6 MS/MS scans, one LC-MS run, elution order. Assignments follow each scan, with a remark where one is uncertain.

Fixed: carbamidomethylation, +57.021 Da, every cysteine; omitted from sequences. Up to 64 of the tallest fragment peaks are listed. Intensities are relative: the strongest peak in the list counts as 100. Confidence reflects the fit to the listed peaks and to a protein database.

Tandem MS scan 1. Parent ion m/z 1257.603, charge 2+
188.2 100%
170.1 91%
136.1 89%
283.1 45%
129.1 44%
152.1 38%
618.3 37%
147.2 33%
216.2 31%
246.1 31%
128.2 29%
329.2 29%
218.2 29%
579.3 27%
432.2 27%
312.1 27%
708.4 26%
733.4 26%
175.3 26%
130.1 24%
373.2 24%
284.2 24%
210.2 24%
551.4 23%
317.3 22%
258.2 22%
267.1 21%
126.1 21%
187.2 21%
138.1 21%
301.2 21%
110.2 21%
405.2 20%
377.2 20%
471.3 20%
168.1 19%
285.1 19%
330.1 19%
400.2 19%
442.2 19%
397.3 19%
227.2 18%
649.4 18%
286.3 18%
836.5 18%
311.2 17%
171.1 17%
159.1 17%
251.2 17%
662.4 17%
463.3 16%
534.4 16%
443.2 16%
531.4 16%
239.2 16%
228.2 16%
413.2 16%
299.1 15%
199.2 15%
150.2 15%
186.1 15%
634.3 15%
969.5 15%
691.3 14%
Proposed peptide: NTLLHEQWCDLLEEN[Deamidated]SVDAVK [0.60]; alternatively NTLLHEQWCDLLEENSVDAVK at M+1 [0.40]
A deamidated peptide is hard to tell from a heavier isotope of the unmodified one.
Peaks accounted for for the leading candidate:
188.2 100% "a2"
170.1 91% "unknown"
136.1 89% "unknown"
283.1 45% "unknown"
129.1 44% "y1-H2O"
152.1 38% "unknown"
618.3 37% "y6"
147.2 33% "y1"
216.2 31% "b2"
246.1 31% "y2"
128.2 29% "unknown"
329.2 29% "b3"
218.2 29% "unknown"
579.3 27% "b5"
432.2 27% "y4"
312.1 27% "b3-NH3"
708.4 26% "b6"
733.4 26% "y7"
175.3 26% "unknown"
130.1 24% "unknown"
373.2 24% "unknown"
284.2 24% "unknown"
210.2 24% "unknown"
551.4 23% "a5"
317.3 22% "y3"
258.2 22% "unknown"
267.1 21% "unknown"
126.1 21% "unknown"
187.2 21% "unknown"
138.1 21% "unknown"
301.2 21% "a3"
110.2 21% "Imm-H"
405.2 20% "unknown"
377.2 20% "unknown"
471.3 20% "unknown"
168.1 19% "unknown"
285.1 19% "unknown"
330.1 19% "unknown"
400.2 19% "unknown"
442.2 19% "b4"
397.3 19% "unknown"
227.2 18% "unknown"
649.4 18% "unknown"
286.3 18% "unknown"
836.5 18% "b7"
311.2 17% "b3-H2O"
171.1 17% "unknown"
159.1 17% "Imm-W"
251.2 17% "unknown"
662.4 17% "unknown"
463.3 16% "unknown"
534.4 16% "unknown"
443.2 16% "unknown"
531.4 16% "y5"
239.2 16% "unknown"
228.2 16% "unknown"
413.2 16% "unknown"
299.1 15% "unknown"
199.2 15% "unknown"
150.2 15% "unknown"
186.1 15% "unknown"
634.3 15% "unknown"
969.5 15% "unknown"
691.3 14% "b6-NH3"

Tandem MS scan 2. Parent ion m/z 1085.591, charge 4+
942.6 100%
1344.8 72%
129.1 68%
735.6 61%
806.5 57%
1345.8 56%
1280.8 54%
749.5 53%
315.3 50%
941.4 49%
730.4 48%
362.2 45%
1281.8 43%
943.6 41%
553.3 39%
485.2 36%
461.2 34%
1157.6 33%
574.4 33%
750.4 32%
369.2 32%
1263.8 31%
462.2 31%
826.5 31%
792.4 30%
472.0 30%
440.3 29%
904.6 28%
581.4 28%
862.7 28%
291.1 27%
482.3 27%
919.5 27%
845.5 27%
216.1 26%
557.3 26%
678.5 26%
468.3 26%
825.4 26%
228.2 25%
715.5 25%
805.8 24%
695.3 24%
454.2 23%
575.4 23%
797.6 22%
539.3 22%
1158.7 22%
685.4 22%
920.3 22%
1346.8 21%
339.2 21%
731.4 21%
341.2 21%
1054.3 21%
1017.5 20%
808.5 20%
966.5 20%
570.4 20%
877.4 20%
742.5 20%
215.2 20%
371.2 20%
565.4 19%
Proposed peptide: LEKWQTHLINPHIILSKEPQGFVADATINTPN[Deamidated]GVLVASGK at M+2 [0.90]
Explained intensity: 37% | Bond coverage: 15 of 39
Peaks accounted for:
942.6 100% "y10"
1344.8 72% "unknown"
129.1 68% "y1-H2O"
735.6 61% "unknown"
806.5 57% "unknown"
1345.8 56% "unknown"
1280.8 54% "unknown"
749.5 53% "b12(2+)"
315.3 50% "unknown"
941.4 49% "unknown"
730.4 48% "y8"
362.2 45% "y4"
1281.8 43% "unknown"
943.6 41% "y10+i"
553.3 39% "unknown"
485.2 36% "unknown"
461.2 34% "y5"
1157.6 33% "y12"
574.4 33% "y6"
750.4 32% "unknown"
369.2 32% "unknown"
1263.8 31% "b10"
462.2 31% "unknown"
826.5 31% "unknown"
792.4 30% "unknown"
472.0 30% "y10(2+)"
440.3 29% "unknown"
904.6 28% "unknown"
581.4 28% "unknown"
862.7 28% "b14(2+)"
291.1 27% "y3"
482.3 27% "unknown"
919.5 27% "unknown"
845.5 27% "y9"
216.1 26% "unknown"
557.3 26% "b4"
678.5 26% "unknown"
468.3 26% "unknown"
825.4 26% "unknown"
228.2 25% "unknown"
715.5 25% "unknown"
805.8 24% "unknown"
695.3 24% "unknown"
454.2 23% "unknown"
575.4 23% "unknown"
797.6 22% "unknown"
539.3 22% "b4-H2O"
1158.7 22% "y12+i"
685.4 22% "b5"
920.3 22% "unknown"
1346.8 21% "unknown"
339.2 21% "unknown"
731.4 21% "y8+i"
341.2 21% "unknown"
1054.3 21% "unknown"
1017.5 20% "unknown"
808.5 20% "unknown"
966.5 20% "y20(2+)"
570.4 20% "unknown"
877.4 20% "unknown"
742.5 20% "unknown"
215.2 20% "a2"
371.2 20% "b3"
565.4 19% "unknown"

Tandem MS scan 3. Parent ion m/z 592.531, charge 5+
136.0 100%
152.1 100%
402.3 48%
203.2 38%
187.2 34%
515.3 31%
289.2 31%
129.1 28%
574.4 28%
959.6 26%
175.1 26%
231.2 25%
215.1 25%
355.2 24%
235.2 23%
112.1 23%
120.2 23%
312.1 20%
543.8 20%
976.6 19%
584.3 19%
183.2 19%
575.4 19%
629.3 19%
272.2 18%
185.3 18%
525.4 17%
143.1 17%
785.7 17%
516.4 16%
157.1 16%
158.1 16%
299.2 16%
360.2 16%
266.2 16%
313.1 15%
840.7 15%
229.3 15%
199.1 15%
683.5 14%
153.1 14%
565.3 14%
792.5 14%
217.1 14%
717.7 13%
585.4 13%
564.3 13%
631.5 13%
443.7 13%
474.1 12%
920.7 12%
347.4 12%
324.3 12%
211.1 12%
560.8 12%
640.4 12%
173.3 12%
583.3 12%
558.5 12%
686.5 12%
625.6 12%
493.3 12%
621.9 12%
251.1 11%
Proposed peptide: MVELLHEWKIPLLIHQPSYNLLNR at M+2 [0.60]; alternatively MVELLHEWKIPLLIHQ[Deamidated]PSYNLLNR at M+1 [0.35]
A deamidated peptide is hard to tell from a heavier isotope of the unmodified one.
Peaks accounted for for the leading candidate:
136.0 100% "Imm-Y"
152.1 100% "unknown"
402.3 48% "y3"
203.2 38% "a2"
187.2 34% "unknown"
515.3 31% "y4"
289.2 31% "y2"
129.1 28% "unknown"
574.4 28% "unknown"
959.6 26% "unknown"
175.1 26% "y1"
231.2 25% "b2"
215.1 25% "unknown"
355.2 24% "unknown"
235.2 23% "unknown"
112.1 23% "unknown"
120.2 23% "unknown"
312.1 20% "unknown"
543.8 20% "unknown"
976.6 19% "y8"
584.3 19% "unknown"
183.2 19% "unknown"
575.4 19% "unknown"
629.3 19% "y5"
272.2 18% "y2-NH3"
185.3 18% "unknown"
525.4 17% "unknown"
143.1 17% "unknown"
785.7 17% "unknown"
516.4 16% "unknown"
157.1 16% "y1-H2O"
158.1 16% "unknown"
299.2 16% "unknown"
360.2 16% "b3"
266.2 16% "unknown"
313.1 15% "unknown"
840.7 15% "unknown"
229.3 15% "unknown"
199.1 15% "unknown"
683.5 14% "unknown"
153.1 14% "unknown"
565.3 14% "unknown"
792.5 14% "y6"
217.1 14% "unknown"
717.7 13% "unknown"
585.4 13% "unknown"
564.3 13% "unknown"
631.5 13% "unknown"
443.7 13% "unknown"
474.1 12% "unknown"
920.7 12% "unknown"
347.4 12% "unknown"
324.3 12% "unknown"
211.1 12% "unknown"
560.8 12% "unknown"
640.4 12% "b10(2+) or y16(3+)"
173.3 12% "unknown"
583.3 12% "unknown"
558.5 12% "unknown"
686.5 12% "unknown"
625.6 12% "unknown"
493.3 12% "unknown"
621.9 12% "unknown"
251.1 11% "unknown"

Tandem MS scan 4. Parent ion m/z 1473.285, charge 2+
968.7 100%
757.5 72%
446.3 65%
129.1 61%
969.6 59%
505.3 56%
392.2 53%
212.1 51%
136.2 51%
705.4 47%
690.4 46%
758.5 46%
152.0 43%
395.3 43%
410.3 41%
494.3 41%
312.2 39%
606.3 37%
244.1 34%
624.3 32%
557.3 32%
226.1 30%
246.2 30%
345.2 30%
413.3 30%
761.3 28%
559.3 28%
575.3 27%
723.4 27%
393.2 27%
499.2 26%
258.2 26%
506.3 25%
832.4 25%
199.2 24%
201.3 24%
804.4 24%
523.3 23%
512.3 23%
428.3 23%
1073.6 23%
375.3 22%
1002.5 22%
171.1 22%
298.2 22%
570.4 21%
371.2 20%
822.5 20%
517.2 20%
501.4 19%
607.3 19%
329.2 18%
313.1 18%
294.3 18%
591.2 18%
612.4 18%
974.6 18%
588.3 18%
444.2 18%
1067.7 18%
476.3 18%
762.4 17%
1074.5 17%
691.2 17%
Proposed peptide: VTDKMDAAGLAWAIYDGVVPNPTITVVK at M+1 [0.99]
Explained intensity: 47% | Bond coverage: 15 of 27 | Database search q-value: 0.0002
Peaks accounted for:
968.7 100% "y9"
757.5 72% "y7"
446.3 65% "y4"
129.1 61% "y1-H2O"
969.6 59% "y9+i"
505.3 56% "unknown"
392.2 53% "unknown"
212.1 51% "unknown"
136.2 51% "Imm-Y"
705.4 47% "unknown"
690.4 46% "b6"
758.5 46% "y7+i"
152.0 43% "unknown"
395.3 43% "unknown"
410.3 41% "unknown"
494.3 41% "unknown"
312.2 39% "unknown"
606.3 37% "unknown"
244.1 34% "unknown"
624.3 32% "unknown"
557.3 32% "b5-H2O"
226.1 30% "unknown"
246.2 30% "y2"
345.2 30% "y3"
413.3 30% "unknown"
761.3 28% "b7"
559.3 28% "y5"
575.3 27% "b5"
723.4 27% "unknown"
393.2 27% "unknown"
499.2 26% "unknown"
258.2 26% "unknown"
506.3 25% "unknown"
832.4 25% "b8"
199.2 24% "unknown"
201.3 24% "b2"
804.4 24% "a8"
523.3 23% "unknown"
512.3 23% "unknown"
428.3 23% "y4-H2O"
1073.6 23% "b11"
375.3 22% "unknown"
1002.5 22% "b10"
171.1 22% "unknown"
298.2 22% "b3-H2O"
570.4 21% "unknown"
371.2 20% "unknown"
822.5 20% "unknown"
517.2 20% "unknown"
501.4 19% "unknown"
607.3 19% "unknown"
329.2 18% "unknown"
313.1 18% "unknown"
294.3 18% "unknown"
591.2 18% "unknown"
612.4 18% "unknown"
974.6 18% "a10"
588.3 18% "unknown"
444.2 18% "b4"
1067.7 18% "y10"
476.3 18% "unknown"
762.4 17% "b7+i"
1074.5 17% "b11+i"
691.2 17% "b6+i"

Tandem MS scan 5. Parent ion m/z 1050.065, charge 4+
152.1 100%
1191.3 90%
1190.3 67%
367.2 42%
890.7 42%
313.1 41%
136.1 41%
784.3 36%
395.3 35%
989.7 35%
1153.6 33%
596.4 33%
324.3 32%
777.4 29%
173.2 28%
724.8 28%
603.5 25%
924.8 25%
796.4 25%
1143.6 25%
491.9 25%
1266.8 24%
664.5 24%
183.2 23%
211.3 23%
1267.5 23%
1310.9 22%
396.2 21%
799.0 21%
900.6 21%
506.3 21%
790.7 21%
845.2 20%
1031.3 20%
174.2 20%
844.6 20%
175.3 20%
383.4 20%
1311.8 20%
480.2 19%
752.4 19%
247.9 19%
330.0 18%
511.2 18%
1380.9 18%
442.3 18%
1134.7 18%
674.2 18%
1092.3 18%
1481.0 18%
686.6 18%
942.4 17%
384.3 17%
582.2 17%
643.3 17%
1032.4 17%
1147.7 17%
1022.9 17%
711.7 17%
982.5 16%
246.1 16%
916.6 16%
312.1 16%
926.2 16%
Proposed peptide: SLEGLSPTNKPSVPILAIPTTAGTAAEVTINYVITDEEKR at M+1 [0.55]; alternatively SLEGLSPTN[Deamidated]KPSVPILAIPTTAGTAAEVTINYVITDEEKR [0.20]; alternatively SLEGLSPTNKPSVPILAIPTTAGTAAEVTIN[Deamidated]YVITDEEKR [0.05]
Peaks accounted for for the leading candidate:
152.1 100% "y2(2+)"
1191.3 90% "unknown"
1190.3 67% "y22(2+)"
367.2 42% "unknown"
890.7 42% "y7"
313.1 41% "unknown"
136.1 41% "Imm-Y"
784.3 36% "unknown"
395.3 35% "unknown"
989.7 35% "y8"
1153.6 33% "unknown"
596.4 33% "unknown"
324.3 32% "unknown"
777.4 29% "y6"
173.2 28% "a2"
724.8 28% "unknown"
603.5 25% "unknown"
924.8 25% "unknown"
796.4 25% "unknown"
1143.6 25% "unknown"
491.9 25% "unknown"
1266.8 24% "y10"
664.5 24% "unknown"
183.2 23% "b2-H2O"
211.3 23% "unknown"
1267.5 23% "unknown"
1310.9 22% "b13"
396.2 21% "unknown"
799.0 21% "unknown"
900.6 21% "unknown"
506.3 21% "unknown"
790.7 21% "y13(2+)"
845.2 20% "unknown"
1031.3 20% "unknown"
174.2 20% "unknown"
844.6 20% "unknown"
175.3 20% "unknown"
383.4 20% "unknown"
1311.8 20% "b13+i"
480.2 19% "unknown"
752.4 19% "unknown"
247.9 19% "unknown"
330.0 18% "unknown"
511.2 18% "unknown"
1380.9 18% "unknown"
442.3 18% "unknown"
1134.7 18% "y9-H2O"
674.2 18% "unknown"
1092.3 18% "unknown"
1481.0 18% "y12"
686.6 18% "unknown"
942.4 17% "unknown"
384.3 17% "unknown"
582.2 17% "unknown"
643.3 17% "unknown"
1032.4 17% "unknown"
1147.7 17% "unknown"
1022.9 17% "unknown"
711.7 17% "unknown"
982.5 16% "unknown"
246.1 16% "unknown"
916.6 16% "unknown"
312.1 16% "unknown"
926.2 16% "y16(2+)"

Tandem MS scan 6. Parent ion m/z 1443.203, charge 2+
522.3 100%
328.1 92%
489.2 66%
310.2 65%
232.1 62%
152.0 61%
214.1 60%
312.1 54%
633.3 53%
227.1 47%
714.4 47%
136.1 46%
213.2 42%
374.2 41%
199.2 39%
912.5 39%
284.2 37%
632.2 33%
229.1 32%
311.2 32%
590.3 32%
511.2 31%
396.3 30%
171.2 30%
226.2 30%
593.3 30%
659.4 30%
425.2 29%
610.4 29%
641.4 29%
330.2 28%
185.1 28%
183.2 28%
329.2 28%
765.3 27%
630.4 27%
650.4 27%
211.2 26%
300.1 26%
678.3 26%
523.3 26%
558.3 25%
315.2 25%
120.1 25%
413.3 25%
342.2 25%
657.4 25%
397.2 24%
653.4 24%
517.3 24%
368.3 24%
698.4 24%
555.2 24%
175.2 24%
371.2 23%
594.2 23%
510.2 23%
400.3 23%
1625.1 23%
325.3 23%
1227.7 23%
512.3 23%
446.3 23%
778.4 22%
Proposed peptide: VNNIGEIAAAGADMFVAGSAIFDQPDYK at M+1 [0.85]
Explained intensity: 30% | Bond coverage: 8 of 27 | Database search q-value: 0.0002
Peaks accounted for:
522.3 100% "y4"
328.1 92% "b3"
489.2 66% "unknown"
310.2 65% "y2"
232.1 62% "unknown"
152.0 61% "unknown"
214.1 60% "b2"
312.1 54% "unknown"
633.3 53% "y5-NH3"
227.1 47% "unknown"
714.4 47% "unknown"
136.1 46% "Imm-Y"
213.2 42% "unknown"
374.2 41% "unknown"
199.2 39% "unknown"
912.5 39% "y7"
284.2 37% "unknown"
632.2 33% "unknown"
229.1 32% "unknown"
311.2 32% "unknown"
590.3 32% "unknown"
511.2 31% "unknown"
396.3 30% "unknown"
171.2 30% "unknown"
226.2 30% "unknown"
593.3 30% "unknown"
659.4 30% "unknown"
425.2 29% "y3"
610.4 29% "b6-NH3"
641.4 29% "unknown"
330.2 28% "unknown"
185.1 28% "unknown"
183.2 28% "unknown"
329.2 28% "unknown"
765.3 27% "y6"
630.4 27% "unknown"
650.4 27% "y5"
211.2 26% "unknown"
300.1 26% "a3"
678.3 26% "unknown"
523.3 26% "y4+i"
558.3 25% "unknown"
315.2 25% "unknown"
120.1 25% "Imm-F"
413.3 25% "a4"
342.2 25% "unknown"
657.4 25% "unknown"
397.2 24% "unknown"
653.4 24% "unknown"
517.3 24% "unknown"
368.3 24% "unknown"
698.4 24% "unknown"
555.2 24% "unknown"
175.2 24% "unknown"
371.2 23% "unknown"
594.2 23% "unknown"
510.2 23% "unknown"
400.3 23% "unknown"
1625.1 23% "unknown"
325.3 23% "unknown"
1227.7 23% "unknown"
512.3 23% "unknown"
446.3 23% "unknown"
778.4 22% "unknown"

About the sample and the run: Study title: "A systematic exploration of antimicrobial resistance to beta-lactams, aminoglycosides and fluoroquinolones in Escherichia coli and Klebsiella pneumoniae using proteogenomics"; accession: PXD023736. This one is from Escherichia coli. Overnight Mueller-Hinton II broth cultures pelleted; lysis in deoxycholate buffer with heat and sonication, reduction, alkylation, acetone precipitation, trypsin digestion; nano-LC C18 90-min gradient, Orbitrap Fusion Lumos DDA, HCD with ion trap MS/MS. The protein sample was treated with trypsin for digestion. Fragmentation by HCD; spectra measured on Orbitrap Fusion Lumos. Fragment m/z values are accurate only to about 0.5.